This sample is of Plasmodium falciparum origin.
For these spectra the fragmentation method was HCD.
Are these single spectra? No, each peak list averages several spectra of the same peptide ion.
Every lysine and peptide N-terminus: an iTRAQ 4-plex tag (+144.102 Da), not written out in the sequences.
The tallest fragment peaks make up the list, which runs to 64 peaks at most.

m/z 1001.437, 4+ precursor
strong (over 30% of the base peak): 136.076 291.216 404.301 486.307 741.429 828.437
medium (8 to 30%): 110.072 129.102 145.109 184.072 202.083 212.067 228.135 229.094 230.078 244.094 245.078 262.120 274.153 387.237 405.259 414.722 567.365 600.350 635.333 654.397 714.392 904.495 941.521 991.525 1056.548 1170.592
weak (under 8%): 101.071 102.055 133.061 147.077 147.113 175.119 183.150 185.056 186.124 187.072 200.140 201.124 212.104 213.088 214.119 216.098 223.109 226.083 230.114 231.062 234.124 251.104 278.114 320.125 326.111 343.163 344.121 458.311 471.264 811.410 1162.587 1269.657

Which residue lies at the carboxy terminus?
That is lysine (K).

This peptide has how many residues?
The peptide has 32 residues.

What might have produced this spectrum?
ELVNNNIDNVNFNDDDDNNYDDDGNSYSSYIK (prob. 0.99)

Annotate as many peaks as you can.
102.055 immonium E, 136.076 immonium Y, 145.109 cleaved tag, 184.072 internal NS-H2O, 186.124 internal VN-CO, 200.140 internal NI-CO, 202.083 internal NS, 214.119 internal VN, 223.109 internal SY-CO, 228.135 internal NI, 229.094 internal NN, 230.078 internal DN, 231.062 internal DD, 234.124 internal NF-CO, 251.104 internal SY, 262.120 internal NF, 274.153 b1, 278.114 internal NY, 291.216 y1, 343.163 internal NID, 344.121 internal DNN, 387.237 b2, 404.301 y2, 458.311 a3, 486.307 b3, 567.365 y3, 600.350 b4, 654.397 y4, 714.392 b5, 741.429 y5, 811.410 b6-NH3, 828.437 b6, 904.495 y6, 941.521 b7, 991.525 y7, 1056.548 b8, 1162.587 y9, 1170.592 b9, 1269.657 b10